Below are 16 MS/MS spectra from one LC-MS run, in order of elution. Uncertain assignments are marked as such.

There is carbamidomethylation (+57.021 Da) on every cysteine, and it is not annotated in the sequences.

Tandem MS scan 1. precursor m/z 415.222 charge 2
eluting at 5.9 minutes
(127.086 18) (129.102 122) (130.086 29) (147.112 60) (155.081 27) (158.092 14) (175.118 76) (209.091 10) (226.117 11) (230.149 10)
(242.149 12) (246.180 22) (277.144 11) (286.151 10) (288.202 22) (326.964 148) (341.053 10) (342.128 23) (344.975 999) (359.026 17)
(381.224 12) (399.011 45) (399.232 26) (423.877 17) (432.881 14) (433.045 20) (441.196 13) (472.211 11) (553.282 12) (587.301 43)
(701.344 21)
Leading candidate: KNPDEVK
Match confidence: high
Runners-up: none close
Order not fixed by the main ion series: P3-E5
Peak labels:
147.11,y1 +K
246.18,y2 +V
587.30,y5 +PDE
701.34,y6 +N
129.10,y1-H2O
130.09,y1-NH3
226.12,b2-NH3

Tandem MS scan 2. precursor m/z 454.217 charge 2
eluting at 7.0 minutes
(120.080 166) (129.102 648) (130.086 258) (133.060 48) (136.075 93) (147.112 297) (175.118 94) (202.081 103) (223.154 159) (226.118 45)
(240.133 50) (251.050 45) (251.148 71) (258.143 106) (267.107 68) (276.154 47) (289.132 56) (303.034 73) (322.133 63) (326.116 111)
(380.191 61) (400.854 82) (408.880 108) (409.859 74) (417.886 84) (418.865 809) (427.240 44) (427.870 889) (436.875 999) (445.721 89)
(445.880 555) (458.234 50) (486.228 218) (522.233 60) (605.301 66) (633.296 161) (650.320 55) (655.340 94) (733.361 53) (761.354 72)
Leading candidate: SNALNM(ox)NK
Match confidence: high
Runners-up: none close
Order not fixed by the main ion series: S1-N2, A3-L4, N5-N7
Peak labels:
147.11,y1 +K
522.23,y4 +NM(ox)N
202.08,b2 +SN
129.10,y1-H2O
130.09,y1-NH3
458.23,y4-CH4SO

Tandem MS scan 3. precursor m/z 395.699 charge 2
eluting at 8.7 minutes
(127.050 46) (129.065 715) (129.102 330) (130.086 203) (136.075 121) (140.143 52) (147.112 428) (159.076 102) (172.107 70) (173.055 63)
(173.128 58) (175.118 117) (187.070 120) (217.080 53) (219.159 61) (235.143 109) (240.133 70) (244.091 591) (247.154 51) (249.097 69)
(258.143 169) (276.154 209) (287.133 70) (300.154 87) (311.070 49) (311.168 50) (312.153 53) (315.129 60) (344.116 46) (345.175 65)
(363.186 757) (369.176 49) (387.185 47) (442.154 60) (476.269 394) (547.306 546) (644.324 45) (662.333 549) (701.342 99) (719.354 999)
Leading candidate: AGDALSEK
Match confidence: very high
Runners-up: none close
Order not fixed by the main ion series: none
Peak labels:
147.11,y1 +K
276.15,y2 +E
363.19,y3 +S
476.27,y4 +L
547.31,y5 +A
662.33,y6 +D
719.35,y7 +G
129.07,b2 +AG
244.09,b3 +D
315.13,b4 +A
129.10,y1-H2O
130.09,y1-NH3
258.14,y2-H2O
345.18,y3-H2O
644.32,y6-H2O
701.34,y7-H2O
287.13,a4
387.19,precursor-NH3²⁺
159.08,internal DA-CO
173.06,internal GD
187.07,internal DA
217.08,internal SE
300.15,internal DAL

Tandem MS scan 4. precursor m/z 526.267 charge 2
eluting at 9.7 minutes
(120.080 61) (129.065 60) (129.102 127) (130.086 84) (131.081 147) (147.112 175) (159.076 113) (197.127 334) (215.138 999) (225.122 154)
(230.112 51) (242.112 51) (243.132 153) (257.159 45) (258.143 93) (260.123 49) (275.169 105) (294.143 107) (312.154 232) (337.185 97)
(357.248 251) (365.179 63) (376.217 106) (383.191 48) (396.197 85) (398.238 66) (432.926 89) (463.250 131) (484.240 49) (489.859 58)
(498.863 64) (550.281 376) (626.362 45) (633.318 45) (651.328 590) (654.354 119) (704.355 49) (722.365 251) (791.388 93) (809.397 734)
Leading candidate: ELSATSSTQK
Match confidence: very high
Runners-up: none close
Order not fixed by the main ion series: E1-L2
Peak labels:
147.11,y1 +K
275.17,y2 +Q
376.22,y3 +T
463.25,y4 +S
550.28,y5 +S
651.33,y6 +T
722.37,y7 +A
809.40,y8 +S
243.13,b2 +EL
129.10,y1-H2O
130.09,y1-NH3
257.16,y2-H2O
258.14,y2-NH3
633.32,y6-H2O
704.36,y7-H2O
791.39,y8-H2O
396.20,y8-H2O²⁺
225.12,b2-H2O
312.15,b3-H2O
383.19,b4-H2O
484.24,b5-H2O
215.14,a2
131.08,internal SA-CO
159.08,internal SA
230.11,internal TQ
242.11,internal SAT-H2O
260.12,internal SAT

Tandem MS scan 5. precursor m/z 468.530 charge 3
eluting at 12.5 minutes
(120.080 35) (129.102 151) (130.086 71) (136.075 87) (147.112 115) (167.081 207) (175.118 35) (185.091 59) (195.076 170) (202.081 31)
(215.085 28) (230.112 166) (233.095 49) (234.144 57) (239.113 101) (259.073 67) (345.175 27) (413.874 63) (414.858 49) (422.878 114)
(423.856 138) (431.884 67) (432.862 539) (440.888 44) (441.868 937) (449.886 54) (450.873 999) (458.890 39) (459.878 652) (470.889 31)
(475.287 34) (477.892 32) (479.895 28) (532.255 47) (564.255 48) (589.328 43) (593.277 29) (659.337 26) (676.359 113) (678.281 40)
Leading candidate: EM(ox)ANM(ox)KEDFEK
Match confidence: low
Runners-up: none close
Peak labels:
147.11,y1 +K
564.26,y9²⁺
129.10,y1-H2O
130.09,y1-NH3
532.26,y9-CH4SO²⁺
259.07,b2-H2O
120.08,immonium F

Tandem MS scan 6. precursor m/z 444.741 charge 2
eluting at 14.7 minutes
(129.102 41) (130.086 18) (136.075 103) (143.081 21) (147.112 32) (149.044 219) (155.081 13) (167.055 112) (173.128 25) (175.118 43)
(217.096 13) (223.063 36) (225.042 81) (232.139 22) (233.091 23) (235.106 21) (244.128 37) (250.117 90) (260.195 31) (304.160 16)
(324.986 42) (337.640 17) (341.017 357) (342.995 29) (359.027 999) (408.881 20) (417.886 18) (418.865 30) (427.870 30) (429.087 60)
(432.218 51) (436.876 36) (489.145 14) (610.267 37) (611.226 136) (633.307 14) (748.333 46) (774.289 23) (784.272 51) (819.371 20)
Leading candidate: NSQEAVLK
Match confidence: high
Runners-up: none close
Order not fixed by the main ion series: N1-V6
Peak labels:
147.11,y1 +K
260.20,y2 +L
129.10,y1-H2O
130.09,y1-NH3

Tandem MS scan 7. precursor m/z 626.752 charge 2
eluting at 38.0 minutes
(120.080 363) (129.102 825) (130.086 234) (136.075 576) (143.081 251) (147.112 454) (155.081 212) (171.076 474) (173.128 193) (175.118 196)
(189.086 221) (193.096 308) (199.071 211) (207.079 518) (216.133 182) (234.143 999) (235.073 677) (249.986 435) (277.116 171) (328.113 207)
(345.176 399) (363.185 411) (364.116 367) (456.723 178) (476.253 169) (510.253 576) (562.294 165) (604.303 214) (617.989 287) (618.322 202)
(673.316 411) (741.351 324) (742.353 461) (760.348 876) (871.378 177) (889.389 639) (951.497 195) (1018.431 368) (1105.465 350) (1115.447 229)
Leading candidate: M(ox)SEESYFESK
Match confidence: very high
Runners-up: none close
Order not fixed by the main ion series: none
Peak labels:
147.11,y1 +K
234.14,y2 +S
363.19,y3 +E
510.25,y4 +F
673.32,y5 +Y
760.35,y6 +S
889.39,y7 +E
1018.43,y8 +E
1105.47,y9 +S
235.07,b2 +M(ox)S
364.12,b3 +E
129.10,y1-H2O
130.09,y1-NH3
216.13,y2-H2O
345.18,y3-H2O
871.38,y7-H2O
171.08,b2-CH4SO
207.08,a2
277.12,internal FE
120.08,immonium F
136.08,immonium Y

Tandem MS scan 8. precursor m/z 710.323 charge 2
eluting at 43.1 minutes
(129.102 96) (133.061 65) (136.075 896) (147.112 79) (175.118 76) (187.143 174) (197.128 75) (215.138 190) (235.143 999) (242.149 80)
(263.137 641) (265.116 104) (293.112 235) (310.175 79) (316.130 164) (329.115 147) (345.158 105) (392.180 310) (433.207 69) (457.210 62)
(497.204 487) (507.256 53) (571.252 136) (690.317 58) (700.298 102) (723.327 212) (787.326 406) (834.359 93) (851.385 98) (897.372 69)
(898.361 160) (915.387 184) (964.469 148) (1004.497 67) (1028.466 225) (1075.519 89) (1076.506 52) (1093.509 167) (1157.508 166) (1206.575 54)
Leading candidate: VYELQSENM(ox)YK
Match confidence: very high
Runners-up: none close
Order not fixed by the main ion series: V1-Y2
Peak labels:
147.11,y1 +K
310.18,y2 +Y
457.21,y3 +M(ox)
571.25,y4 +N
700.30,y5 +E
787.33,y6 +S
915.39,y7 +Q
1028.47,y8 +L
1157.51,y9 +E
263.14,b2 +VY
392.18,b3 +E
129.10,y1-H2O
507.26,y4-CH4SO
723.33,y6-CH4SO
851.39,y7-CH4SO
897.37,y7-H2O
898.36,y7-NH3
964.47,y8-CH4SO
1093.51,y9-CH4SO
235.14,a2
242.15,internal LQ
265.12,internal YE-CO
293.11,internal YE
136.08,immonium Y

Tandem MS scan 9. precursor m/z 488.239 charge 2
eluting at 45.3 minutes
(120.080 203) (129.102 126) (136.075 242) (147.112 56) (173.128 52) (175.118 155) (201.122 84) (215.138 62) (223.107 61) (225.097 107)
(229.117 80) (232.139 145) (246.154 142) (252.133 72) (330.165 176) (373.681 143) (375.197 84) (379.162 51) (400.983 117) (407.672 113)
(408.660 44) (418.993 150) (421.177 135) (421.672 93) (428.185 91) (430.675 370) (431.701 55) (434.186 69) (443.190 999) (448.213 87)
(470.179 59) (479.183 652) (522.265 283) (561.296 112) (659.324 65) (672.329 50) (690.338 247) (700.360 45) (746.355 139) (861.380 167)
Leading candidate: DGIELTDGR
Match confidence: high
Runners-up: none close
Order not fixed by the main ion series: D1-I3, T6-D7
Peak labels:
175.12,y1 +R
232.14,y2 +G
448.21,y4 +TD
561.30,y5 +L
690.34,y6 +E
672.33,y6-H2O

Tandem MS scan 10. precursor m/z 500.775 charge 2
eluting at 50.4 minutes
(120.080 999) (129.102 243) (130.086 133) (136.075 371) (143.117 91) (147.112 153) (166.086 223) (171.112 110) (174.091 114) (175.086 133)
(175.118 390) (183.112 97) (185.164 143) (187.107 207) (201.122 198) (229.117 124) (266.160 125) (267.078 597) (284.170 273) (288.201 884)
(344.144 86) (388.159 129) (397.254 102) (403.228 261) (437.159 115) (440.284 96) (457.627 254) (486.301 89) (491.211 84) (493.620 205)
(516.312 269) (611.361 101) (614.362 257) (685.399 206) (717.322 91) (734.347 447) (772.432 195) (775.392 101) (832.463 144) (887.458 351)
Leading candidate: IDDFILHK
Match confidence: very high
Runners-up: none close
Order not fixed by the main ion series: none
Peak labels:
147.11,y1 +K
284.17,y2 +H
397.25,y3 +L
772.43,y6 +DFI
887.46,y7 +D
229.12,b2 +ID
344.14,b3 +D
491.21,b4 +F
129.10,y1-H2O
130.09,y1-NH3
266.16,y2-H2O
201.12,a2
120.08,immonium F

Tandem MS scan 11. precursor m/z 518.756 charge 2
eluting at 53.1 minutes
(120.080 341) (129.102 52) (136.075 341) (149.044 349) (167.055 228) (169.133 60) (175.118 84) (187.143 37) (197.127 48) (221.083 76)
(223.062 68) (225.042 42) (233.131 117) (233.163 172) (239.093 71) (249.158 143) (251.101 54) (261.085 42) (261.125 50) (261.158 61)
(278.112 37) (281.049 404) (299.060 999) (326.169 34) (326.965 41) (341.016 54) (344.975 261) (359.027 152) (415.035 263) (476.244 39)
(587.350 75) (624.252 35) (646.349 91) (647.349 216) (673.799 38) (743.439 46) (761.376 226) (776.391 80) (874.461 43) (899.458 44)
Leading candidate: M(ox)IEPEVFR
Match confidence: high
Runners-up: none close
Order not fixed by the main ion series: M1-I2, P4-F7
Peak labels:
175.12,y1 +R
647.35,y5
776.39,y6 +E
261.13,b2 +M(ox)I
197.13,b2-CH4SO
326.17,b3-CH4SO
233.13,a2
120.08,immonium F

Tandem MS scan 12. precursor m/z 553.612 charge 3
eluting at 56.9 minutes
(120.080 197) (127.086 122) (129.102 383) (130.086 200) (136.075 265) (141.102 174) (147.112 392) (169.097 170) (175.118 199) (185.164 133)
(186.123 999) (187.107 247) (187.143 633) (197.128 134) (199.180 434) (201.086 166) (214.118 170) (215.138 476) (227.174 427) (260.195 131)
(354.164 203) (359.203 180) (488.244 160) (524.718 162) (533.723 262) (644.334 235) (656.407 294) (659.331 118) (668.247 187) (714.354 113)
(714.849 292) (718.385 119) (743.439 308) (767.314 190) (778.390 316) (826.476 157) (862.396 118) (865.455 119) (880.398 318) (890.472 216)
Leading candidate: NVQDISHFHSSFLK
Match confidence: high
Runners-up: none close
Order not fixed by the main ion series: N1-V2, D4-H7, H9-F12
Peak labels:
147.11,y1 +K
260.20,y2 +L
718.39,y6
865.46,y7 +F
659.33,y11²⁺
214.12,b2 +NV
129.10,y1-H2O
130.09,y1-NH3
714.35,y12-H2O²⁺
714.85,y12-NH3²⁺
186.12,a2
120.08,immonium F

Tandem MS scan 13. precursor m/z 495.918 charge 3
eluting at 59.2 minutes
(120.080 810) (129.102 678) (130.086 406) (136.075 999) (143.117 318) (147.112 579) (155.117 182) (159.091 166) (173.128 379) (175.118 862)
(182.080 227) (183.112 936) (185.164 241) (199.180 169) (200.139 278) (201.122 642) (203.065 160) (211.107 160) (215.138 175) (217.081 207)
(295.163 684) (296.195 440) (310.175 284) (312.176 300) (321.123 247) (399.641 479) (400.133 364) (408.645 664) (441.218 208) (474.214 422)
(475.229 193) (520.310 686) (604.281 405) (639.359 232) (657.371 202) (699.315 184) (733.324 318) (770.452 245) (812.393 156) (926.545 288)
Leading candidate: (pyro)-QVSDM(ox)GVIHPLYK
Match confidence: very high
Runners-up: none close
Order not fixed by the main ion series: Q1-V2, S3-M5, G6-V7, P10-L11
Peak labels:
147.11,y1 +K
310.18,y2 +Y
520.31,y4 +PL
657.37,y5 +H
770.45,y6 +I
926.55,y8 +GV
211.11,b2 +(pyro)-QV
129.10,y1-H2O
130.09,y1-NH3
183.11,a2
136.08,immonium Y

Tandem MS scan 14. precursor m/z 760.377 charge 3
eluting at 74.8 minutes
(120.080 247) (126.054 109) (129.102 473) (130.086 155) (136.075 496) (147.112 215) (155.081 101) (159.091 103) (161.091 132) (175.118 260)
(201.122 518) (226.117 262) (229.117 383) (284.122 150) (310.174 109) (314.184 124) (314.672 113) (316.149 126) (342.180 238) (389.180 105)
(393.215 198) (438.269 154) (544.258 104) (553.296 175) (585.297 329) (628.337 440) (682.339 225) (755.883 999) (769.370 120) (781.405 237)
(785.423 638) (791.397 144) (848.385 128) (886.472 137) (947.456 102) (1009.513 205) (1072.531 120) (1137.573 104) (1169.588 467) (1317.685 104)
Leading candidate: EVVESPQPPFPGETPQSGLQR
Match confidence: high
Runners-up: none close
Order not fixed by the main ion series: E1-V2, V3-S5, P6-Q7, P8-F10, G12-E13, P15-Q20
Peak labels:
175.12,y1 +R
785.42,y7
393.22,y7²⁺
886.47,y8 +T
1072.53,y10 +GE
1169.59,y11 +P
585.30,y11²⁺
755.88,y14²⁺ +PPF
229.12,b2 +EV
544.26,b5 +VES
769.37,b7 +PQ
310.17,b3-H2O
201.12,a2
155.08,internal PG
226.12,internal PQ
284.12,internal PGE
316.15,internal VES
342.18,internal PPF
120.08,immonium F

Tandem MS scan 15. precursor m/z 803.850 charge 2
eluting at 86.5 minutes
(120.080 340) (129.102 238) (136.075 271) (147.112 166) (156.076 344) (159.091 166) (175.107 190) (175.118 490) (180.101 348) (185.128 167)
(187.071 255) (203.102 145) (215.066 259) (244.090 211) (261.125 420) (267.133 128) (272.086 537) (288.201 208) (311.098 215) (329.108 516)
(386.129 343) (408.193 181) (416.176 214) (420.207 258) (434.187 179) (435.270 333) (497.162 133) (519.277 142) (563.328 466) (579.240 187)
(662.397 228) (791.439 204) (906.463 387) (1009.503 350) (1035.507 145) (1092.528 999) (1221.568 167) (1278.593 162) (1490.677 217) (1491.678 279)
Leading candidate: (ac)-GDGGGEGEDEVQFLR
Match confidence: very high
Runners-up: none close
Order not fixed by the main ion series: G1-D2
Peak labels:
175.12,y1 +R
288.20,y2 +L
435.27,y3 +F
563.33,y4 +Q
662.40,y5 +V
791.44,y6 +E
906.46,y7 +D
1035.51,y8 +E
1092.53,y9 +G
1221.57,y10 +E
1278.59,y11 +G
215.07,b2 +(ac)-GD
272.09,b3 +G
329.11,b4 +G
386.13,b5 +G
311.10,b4-H2O
497.16,b6-H2O
187.07,a2
244.09,a3
120.08,immonium F

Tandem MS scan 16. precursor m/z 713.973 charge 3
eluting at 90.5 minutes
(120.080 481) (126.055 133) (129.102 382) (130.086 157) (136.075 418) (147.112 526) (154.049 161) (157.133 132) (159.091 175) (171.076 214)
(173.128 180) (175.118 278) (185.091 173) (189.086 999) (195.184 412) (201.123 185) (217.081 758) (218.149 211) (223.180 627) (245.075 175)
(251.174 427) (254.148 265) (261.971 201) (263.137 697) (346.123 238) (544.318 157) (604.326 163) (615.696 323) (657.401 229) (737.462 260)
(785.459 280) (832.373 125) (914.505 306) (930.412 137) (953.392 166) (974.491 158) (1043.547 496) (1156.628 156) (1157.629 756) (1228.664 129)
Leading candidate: SEEMDMEHIM(ox)TWATDVAK
Match confidence: moderate
Runners-up: SEEMDM(ox)EHIMTWATDVAK, very low
Too few site-determining ions to place the modification firmly.
Peak labels (top candidate):
147.11,y1 +K
218.15,y2 +A
604.33,y6
832.37,y14²⁺
217.08,b2 +SE
346.12,b3 +E
129.10,y1-H2O
130.09,y1-NH3
201.12,y2-NH3
974.49,y9-CH4SO
189.09,a2
159.09,immonium W

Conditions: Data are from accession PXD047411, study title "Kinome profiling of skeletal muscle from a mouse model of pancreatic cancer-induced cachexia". The biological source of the sample is Mus musculus. The sample: strain: C57BL/6J; material: quadriceps muscle; extract: multiplexed kinase inhibitor bead enrichment. Proteins were digested with trypsin. MS2 spectra: HCD, acquired on Q Exactive HF.